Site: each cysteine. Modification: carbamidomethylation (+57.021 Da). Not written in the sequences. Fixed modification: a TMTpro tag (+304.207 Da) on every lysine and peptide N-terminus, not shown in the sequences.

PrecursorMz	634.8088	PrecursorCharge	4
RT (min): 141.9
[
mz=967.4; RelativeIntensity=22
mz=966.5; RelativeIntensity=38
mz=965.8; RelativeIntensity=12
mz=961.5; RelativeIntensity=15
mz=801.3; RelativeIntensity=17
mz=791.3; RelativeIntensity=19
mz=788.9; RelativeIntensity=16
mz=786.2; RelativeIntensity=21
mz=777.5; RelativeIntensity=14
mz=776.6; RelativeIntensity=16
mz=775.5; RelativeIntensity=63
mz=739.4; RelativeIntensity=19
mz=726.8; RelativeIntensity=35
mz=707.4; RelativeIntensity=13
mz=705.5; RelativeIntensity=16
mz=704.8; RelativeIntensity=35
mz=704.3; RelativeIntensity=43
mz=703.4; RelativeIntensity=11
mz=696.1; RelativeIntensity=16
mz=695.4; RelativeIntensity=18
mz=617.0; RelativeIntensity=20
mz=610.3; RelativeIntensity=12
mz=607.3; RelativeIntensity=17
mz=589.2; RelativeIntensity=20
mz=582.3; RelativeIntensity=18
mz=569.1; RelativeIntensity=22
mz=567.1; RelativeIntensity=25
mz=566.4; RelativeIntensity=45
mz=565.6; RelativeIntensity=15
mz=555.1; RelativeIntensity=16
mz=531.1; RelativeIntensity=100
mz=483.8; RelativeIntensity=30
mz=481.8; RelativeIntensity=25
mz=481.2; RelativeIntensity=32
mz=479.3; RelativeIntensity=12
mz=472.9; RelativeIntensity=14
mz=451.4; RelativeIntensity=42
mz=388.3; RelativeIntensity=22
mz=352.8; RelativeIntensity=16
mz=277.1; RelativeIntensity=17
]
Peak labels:
- b7²⁺, 531.1
- b5, 775.5
- b8²⁺, 566.4
- y8, 966.5
- b10²⁺, 704.8
- y8+i, 967.4
- b11²⁺, 786.2
- b10-H2O²⁺, 695.4
- y5, 607.3
- b5+i, 776.6
- b6, 961.5
- y4, 479.3
- b14²⁺, 965.8
Sequences that fit: {"VENGAWVAFEYPDFQGQQF": 0.90}
PTMs: only the fixed ones
Chemical formula: C113[13C]7H163N25[15N]2O34
Theoretical neutral mass: 2535.2031 Da
Matched intensity: 42%
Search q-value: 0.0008
Protein match: Beta-crystallin A2 (Cryba2, Q9JJV1)
Residues: 50-68
Organism: Mus musculus
Precursor neutral mass: 2535.206 Da
Termini: one end was not made by the enzyme

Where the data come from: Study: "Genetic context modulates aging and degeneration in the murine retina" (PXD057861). The specimen is from Mus musculus. Sample details: material: retina; mixed conditions: nine mouse strains at 4, 12 and 18 months, both sexes, plus pooled carrier channel. Protein cleavage by trypsin. Tandem mass spectra were obtained on Orbitrap Eclipse by means of CID fragmentation. MS2 resolution: low (0.5 m/z tolerance).